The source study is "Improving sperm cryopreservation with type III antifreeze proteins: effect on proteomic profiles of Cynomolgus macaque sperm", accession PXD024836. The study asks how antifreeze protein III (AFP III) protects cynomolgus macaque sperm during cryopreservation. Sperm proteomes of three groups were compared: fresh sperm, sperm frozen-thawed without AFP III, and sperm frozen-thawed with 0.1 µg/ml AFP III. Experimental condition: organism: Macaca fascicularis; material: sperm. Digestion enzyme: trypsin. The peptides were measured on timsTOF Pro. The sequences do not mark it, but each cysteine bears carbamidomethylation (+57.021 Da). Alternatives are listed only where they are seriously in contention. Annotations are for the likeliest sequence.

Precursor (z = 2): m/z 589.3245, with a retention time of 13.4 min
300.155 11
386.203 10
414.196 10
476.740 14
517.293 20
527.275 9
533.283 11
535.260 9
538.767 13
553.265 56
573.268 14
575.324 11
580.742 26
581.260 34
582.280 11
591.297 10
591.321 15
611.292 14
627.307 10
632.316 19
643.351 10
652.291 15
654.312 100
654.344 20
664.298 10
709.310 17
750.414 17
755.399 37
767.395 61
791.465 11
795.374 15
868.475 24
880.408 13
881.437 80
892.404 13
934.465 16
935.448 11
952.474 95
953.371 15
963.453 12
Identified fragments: -
Sequence: not identified